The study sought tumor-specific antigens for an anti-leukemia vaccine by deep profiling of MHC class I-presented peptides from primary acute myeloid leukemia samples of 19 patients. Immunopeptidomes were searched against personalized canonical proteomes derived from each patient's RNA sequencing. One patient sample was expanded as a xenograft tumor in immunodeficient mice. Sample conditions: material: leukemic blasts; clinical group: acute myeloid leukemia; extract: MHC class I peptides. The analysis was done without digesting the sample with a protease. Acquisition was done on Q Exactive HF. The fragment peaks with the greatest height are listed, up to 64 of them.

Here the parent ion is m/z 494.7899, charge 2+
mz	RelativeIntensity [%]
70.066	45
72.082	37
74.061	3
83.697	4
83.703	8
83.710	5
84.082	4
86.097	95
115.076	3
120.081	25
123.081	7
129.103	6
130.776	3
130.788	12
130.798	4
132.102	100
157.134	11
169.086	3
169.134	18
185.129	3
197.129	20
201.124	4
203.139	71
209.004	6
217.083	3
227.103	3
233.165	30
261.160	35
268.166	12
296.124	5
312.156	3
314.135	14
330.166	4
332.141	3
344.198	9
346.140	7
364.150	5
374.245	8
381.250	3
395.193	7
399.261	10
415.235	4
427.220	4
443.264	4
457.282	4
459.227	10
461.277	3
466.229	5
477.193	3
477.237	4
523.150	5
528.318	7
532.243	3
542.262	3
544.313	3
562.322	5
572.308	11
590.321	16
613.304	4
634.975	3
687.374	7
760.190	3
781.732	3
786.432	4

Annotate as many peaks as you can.
y1 +L = 132.102, y2 +A = 203.139, y4 +PV = 399.261, b2 +FL = 261.160, b3 +L = 374.245, b4 +S = 461.277, b5 +E = 590.321, b6 +P = 687.374, y2-H2O = 185.129, y4-H2O = 381.250, b4-H2O = 443.264, b5-H2O = 572.308, a2 = 233.165, a5 = 562.322, internal-PV-CO = 169.134, internal-PV = 197.129, internal-LS = 201.124, internal-SE = 217.083, internal-EP = 227.103, internal-PVA = 268.166, internal-SEP-H2O = 296.124, internal-LSE-H2O = 312.156, internal-SEP = 314.135, internal-LSE = 330.166, internal-LSEP = 427.220, P immonium = 70.066, V immonium = 72.082, L/I immonium = 86.097, F immonium = 120.081

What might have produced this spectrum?
FLLSEPVAL (confidence 99%)

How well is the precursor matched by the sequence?
Compared with the calculated m/z (494.7893), the error amounts to +1.2 ppm.

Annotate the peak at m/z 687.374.
m/z 687.374 represents b6, namely the first 6 residues (FLLSEP), charge 1+.

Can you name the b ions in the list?
b2, b3, b4, b5 and b6.

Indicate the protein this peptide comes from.
Adhesion G-protein coupled receptor G1 (ADGRG1, Q9Y653), residues 460 to 468.